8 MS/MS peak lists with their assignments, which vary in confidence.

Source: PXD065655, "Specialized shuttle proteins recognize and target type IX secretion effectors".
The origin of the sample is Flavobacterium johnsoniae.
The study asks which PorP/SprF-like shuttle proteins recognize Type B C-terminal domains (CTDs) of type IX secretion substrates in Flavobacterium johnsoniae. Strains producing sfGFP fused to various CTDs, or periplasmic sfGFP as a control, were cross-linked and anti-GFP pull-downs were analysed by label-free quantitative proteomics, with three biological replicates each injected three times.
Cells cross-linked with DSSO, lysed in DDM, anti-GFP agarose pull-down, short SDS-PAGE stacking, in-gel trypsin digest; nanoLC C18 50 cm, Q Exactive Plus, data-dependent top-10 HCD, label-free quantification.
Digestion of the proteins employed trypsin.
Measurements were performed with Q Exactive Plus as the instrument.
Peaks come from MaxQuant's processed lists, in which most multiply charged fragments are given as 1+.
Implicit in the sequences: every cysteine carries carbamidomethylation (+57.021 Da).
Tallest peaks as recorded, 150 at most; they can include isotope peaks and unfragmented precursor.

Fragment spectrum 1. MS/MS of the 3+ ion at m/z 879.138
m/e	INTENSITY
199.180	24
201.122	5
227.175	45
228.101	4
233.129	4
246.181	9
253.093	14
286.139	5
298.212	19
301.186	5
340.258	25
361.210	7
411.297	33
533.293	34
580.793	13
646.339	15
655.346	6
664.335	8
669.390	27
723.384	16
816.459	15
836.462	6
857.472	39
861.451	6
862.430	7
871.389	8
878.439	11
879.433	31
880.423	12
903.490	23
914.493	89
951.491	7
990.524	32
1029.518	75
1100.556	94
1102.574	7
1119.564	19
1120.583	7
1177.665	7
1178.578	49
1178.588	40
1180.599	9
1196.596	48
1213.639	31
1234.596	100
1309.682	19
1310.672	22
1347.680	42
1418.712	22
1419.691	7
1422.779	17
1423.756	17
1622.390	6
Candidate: KGFQYVLDGSTLLLADGPNITADVK, near certain
PTMs: none | Calculated mass: 2634.3905 Da | Protein: Periplasmic chaperone for outer membrane proteins Skp (SAMN05444388_101224, A0A1M5G2K7) | Residues: 138-162 | Taxon: Flavobacterium johnsoniae | Specificity: one end was not made by the enzyme | Order not fixed by the main ion series: K1-V6, G9-T11, P18-I20, V24-K25
Fragment annotation: int. LL-CO = 199.18; int. LL = 227.18; y2 = 246.18; int. LDG = 286.14; int. LLA = 298.21; int. LLL = 340.26; y3 = 361.21; int. LLLA = 411.30; y5 = 533.29; b12-H2O++ = 646.34; b12++ = 655.35; b6 = 723.38; b7 = 836.46; y8 = 857.47; b16++ = 861.45; y9 = 914.49; b8 = 951.49; y10 = 1029.52; y11 = 1100.56; b21++ = 1102.57; b11-H2O = 1178.59; b11 = 1196.60; y12 = 1213.64; b12 = 1309.68; b13 = 1422.78

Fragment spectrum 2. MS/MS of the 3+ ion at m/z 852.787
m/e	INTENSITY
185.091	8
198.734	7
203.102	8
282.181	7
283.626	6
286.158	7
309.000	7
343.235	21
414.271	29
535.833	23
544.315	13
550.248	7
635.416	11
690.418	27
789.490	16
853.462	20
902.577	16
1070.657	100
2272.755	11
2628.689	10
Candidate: TTSSGISTITYGDTTPALVYIAPVK, very likely
PTMs: none | Calculated mass: 2555.3371 Da | Protein: Hypothetical lipoprotein (Fjoh_0405, A5FMX3) | Residues: 167-191 | Taxon: Flavobacterium johnsoniae | Specificity: one end was not made by the enzyme | Order not fixed by the main ion series: S3-T15, P16-A17, Y20-I21, P23-K25
Fragment annotation: b2-H2O = 185.09; b2 = 203.10; int. PAL = 282.18; y3 = 343.24; y4 = 414.27; y10++ = 535.83; int. PALVY = 544.32; y6 = 690.42; y7 = 789.49; y8 = 902.58; y10 = 1070.66

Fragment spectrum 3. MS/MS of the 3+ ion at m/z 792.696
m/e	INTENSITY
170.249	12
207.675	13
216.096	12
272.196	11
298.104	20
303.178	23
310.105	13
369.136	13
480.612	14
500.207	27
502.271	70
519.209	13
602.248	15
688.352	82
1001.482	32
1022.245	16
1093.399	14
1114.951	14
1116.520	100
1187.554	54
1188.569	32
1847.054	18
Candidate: QDAANFQSQAQAN[Deamidated]GQQWAQQR, very likely
PTMs: deamidation on N13 | Calculated mass: 2375.0639 Da | Protein: Periplasmic chaperone for outer membrane proteins Skp (SAMN05444388_108179, A0A1M5RKK8) | Residues: 70-90 | Taxon: Flavobacterium johnsoniae | Order not fixed by the main ion series: Q1-N5, F6-Q11, G14-Q16, A18-Q19, Q20-R21
Fragment annotation: a2 = 216.10; b3-NH3 = 298.10; y2 = 303.18; b4-NH3 = 369.14; b5 = 500.21; y4 = 502.27; y5 = 688.35; y8 = 1001.48; y9 = 1116.52; y10 = 1187.55

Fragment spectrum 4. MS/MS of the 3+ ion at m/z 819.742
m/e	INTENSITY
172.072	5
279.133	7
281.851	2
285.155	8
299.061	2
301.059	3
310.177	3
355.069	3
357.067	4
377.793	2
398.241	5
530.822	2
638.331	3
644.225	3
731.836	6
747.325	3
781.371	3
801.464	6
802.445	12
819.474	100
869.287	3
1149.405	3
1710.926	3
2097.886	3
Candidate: GNLIIAGQGVAPTSM[Oxidation]GLSNDFSYK via the M+1 peak, toss-up
Fragment annotation: b2 = 172.07; b3 = 285.16; y2 = 310.18; b4 = 398.24; y13++ = 731.84

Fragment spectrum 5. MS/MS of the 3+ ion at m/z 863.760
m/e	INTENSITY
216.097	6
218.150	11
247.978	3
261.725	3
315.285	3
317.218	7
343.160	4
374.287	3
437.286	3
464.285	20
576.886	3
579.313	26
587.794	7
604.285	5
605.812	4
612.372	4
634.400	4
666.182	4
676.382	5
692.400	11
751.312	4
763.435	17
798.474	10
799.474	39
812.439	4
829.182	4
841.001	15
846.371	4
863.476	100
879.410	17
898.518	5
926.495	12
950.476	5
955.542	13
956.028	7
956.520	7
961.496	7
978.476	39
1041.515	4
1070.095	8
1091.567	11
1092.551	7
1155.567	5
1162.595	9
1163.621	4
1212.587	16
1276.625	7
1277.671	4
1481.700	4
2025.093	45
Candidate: KVYTEEEVLANTGNDYALN[Deamidated]FVAK, near certain
PTMs: deamidation on N19 | Calculated mass: 2588.2646 Da | Protein: Type I phosphodiesterase/nucleotide pyrophosphatase (Fjoh_0023, A5FP14) | Residues: 427-449 | Taxon: Flavobacterium johnsoniae | Order not fixed by the main ion series: K1-E7, A22-K23
Fragment annotation: int. NT = 216.10; y2 = 218.15; y3 = 317.22; y4 = 464.29; y5 = 579.31; y6 = 692.40; y7 = 763.44; b7 = 879.41; y8 = 926.50; a8 = 950.48; b8 = 978.48; y9 = 1041.52; b9 = 1091.57; y10 = 1155.57; b10 = 1162.60; y11 = 1212.59; b11 = 1276.63; y14-NH3 = 1481.70

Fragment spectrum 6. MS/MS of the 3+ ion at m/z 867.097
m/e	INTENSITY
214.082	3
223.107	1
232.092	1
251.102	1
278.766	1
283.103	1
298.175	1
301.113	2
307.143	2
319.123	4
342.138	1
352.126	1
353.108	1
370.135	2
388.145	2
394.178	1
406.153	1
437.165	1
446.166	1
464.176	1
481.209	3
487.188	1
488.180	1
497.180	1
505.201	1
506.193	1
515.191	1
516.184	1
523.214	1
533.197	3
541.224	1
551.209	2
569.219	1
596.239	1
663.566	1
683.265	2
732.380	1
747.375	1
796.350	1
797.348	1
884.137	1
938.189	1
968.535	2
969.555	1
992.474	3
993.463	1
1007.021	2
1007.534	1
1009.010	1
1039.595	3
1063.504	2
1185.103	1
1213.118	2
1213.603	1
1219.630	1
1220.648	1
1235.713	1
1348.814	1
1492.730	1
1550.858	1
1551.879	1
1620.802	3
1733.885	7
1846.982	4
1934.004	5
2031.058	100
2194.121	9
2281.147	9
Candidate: SSGSSYPDVLKCLKAPILSDSSCK, toss-up
Fragment annotation: b3-H2O = 214.08; int. SY-CO = 223.11; b3 = 232.09; int. SY = 251.10; b4-H2O = 301.11; y2 = 307.14; b4 = 319.12; y6++ = 342.14; b5-H2O = 388.15; y3 = 394.18; b5 = 406.15; y4-NH3 = 464.18; y4 = 481.21; a6 = 541.22; b6-H2O = 551.21; b6 = 569.22; y5 = 596.24; y6 = 683.27; y7 = 796.35; b10 = 993.46; y18-H2O++ = 1007.02; y22++ = 1213.12; y17 = 1934.00; y18 = 2031.06; y19 = 2194.12; y20 = 2281.15

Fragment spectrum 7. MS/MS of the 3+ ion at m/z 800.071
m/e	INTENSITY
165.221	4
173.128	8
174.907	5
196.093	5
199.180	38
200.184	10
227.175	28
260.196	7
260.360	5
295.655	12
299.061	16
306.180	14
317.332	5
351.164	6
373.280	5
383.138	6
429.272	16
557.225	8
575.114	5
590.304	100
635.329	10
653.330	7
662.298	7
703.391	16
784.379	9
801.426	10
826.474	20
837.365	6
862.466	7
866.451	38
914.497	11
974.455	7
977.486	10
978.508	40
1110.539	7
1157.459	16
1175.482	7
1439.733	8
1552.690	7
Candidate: LLAM[Oxidation]NNKPSGFDNLYIPGFNR via the M+1 peak, toss-up; alternatively LLAM[Oxidation]NN[Deamidated]KPSGFDNLYIPGFNR, long shot; alternatively LLAM[Oxidation]N[Deamidated]NKPSGFDNLYIPGFNR, long shot
Either deamidation, or the instrument picked a heavier isotope.
Fragment annotation (best match): a2 = 199.18; a2 M+1 = 200.18; b2 = 227.18; y5++ = 295.66; y5 = 590.30; y6 = 703.39; y7 = 866.45

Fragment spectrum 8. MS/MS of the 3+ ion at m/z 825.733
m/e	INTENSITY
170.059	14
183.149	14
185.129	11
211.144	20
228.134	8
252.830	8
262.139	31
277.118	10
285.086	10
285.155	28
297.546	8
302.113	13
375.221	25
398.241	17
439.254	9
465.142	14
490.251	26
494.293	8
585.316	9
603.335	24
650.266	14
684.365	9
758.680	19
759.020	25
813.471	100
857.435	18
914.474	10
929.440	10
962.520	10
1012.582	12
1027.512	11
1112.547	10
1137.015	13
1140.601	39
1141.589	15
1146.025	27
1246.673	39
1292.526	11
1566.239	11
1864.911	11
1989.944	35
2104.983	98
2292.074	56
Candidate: AIWDM[Dioxidation]INDTHSFAQPLLDIDK, toss-up; alternatively AIW[Dioxidation]DMINDTHSFAQPLLDIDK, toss-up
Too few site-determining ions to place the modification firmly.
Protein: S1/P1 Nuclease (SAMN05444388_110104, A0A1M5SRC4) | Residues: 198-218 | Taxon: Flavobacterium johnsoniae
Fragment annotation (best match): int. PL-CO = 183.15; b2 = 185.13; int. PL = 211.14; int. IN = 228.13; y2 = 262.14; int. WD = 302.11; y3 = 375.22; y7-H2O++ = 398.24; int. PLLD = 439.25; int. WDM[Dioxidation] = 465.14; y4 = 490.25; y5-H2O = 585.32; y5 = 603.34; b11-NH3++ = 650.27; y7 = 813.47; y15++ = 857.44; y9 = 1012.58; y19-H2O++ = 1137.02; y19++ = 1146.03; y11 = 1246.67; y17 = 1989.94; y18 = 2104.98